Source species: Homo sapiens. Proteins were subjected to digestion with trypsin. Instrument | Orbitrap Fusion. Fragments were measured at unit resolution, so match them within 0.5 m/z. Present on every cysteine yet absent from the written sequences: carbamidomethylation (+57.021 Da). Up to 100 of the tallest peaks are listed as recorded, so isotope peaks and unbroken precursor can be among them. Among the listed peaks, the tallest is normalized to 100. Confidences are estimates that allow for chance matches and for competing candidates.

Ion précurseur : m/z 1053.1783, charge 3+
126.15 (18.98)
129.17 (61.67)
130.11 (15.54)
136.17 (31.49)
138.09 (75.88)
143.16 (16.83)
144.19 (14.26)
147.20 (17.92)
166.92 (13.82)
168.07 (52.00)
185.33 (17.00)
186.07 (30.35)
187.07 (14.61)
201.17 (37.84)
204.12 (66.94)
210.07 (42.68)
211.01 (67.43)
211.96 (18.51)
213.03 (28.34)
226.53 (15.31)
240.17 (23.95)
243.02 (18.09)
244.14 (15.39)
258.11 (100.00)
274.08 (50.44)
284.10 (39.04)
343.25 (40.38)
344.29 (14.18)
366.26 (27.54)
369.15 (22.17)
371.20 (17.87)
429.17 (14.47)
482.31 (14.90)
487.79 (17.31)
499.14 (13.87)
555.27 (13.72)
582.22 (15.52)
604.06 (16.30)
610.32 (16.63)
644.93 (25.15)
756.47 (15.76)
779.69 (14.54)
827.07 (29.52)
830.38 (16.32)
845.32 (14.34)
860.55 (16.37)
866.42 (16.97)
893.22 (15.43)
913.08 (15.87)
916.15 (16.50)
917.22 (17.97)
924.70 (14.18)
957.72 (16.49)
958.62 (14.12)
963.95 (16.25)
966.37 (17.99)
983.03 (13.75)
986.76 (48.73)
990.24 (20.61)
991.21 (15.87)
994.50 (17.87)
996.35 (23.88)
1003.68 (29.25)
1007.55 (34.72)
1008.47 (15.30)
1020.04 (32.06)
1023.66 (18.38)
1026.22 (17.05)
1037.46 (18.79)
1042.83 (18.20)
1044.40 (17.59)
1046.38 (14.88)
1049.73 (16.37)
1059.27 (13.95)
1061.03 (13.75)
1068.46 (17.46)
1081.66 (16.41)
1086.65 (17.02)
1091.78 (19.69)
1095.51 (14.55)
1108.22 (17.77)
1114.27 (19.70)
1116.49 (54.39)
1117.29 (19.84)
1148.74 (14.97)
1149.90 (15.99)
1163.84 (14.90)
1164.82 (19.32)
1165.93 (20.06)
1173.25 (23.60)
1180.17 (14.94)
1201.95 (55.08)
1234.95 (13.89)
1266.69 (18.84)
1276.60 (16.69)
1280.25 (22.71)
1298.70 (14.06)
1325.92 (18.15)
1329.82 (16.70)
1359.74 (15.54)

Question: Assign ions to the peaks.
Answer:
m/z 129.17: y1-H2O
m/z 136.17: imm Y
m/z 143.16: b2
m/z 147.20: y1
m/z 240.17: b3-H2O
m/z 258.11: b3
m/z 371.20: b4
m/z 482.31: b5-H2O
m/z 610.32: b6-H2O
m/z 756.47: b7
m/z 827.07: y13++
m/z 845.32: y7
m/z 1007.55: y16++
m/z 1116.49: y18++
m/z 1201.95: y20++
m/z 1329.82: y22++

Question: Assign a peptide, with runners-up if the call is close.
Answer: AADIEQQAVFAVFDENKSWYLEDNINK
Estimated probability: 99%

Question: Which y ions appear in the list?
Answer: y1, y7, y13, y16, y18, y20 and y22.

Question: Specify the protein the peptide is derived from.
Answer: Coagulation factor V (F5, P12259), residues 539 to 565.

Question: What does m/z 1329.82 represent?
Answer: The identity of the m/z 1329.82 peak is y22++: the last 22 residues (QQAVFAVFDENKSWYLEDNINK), charge 2+.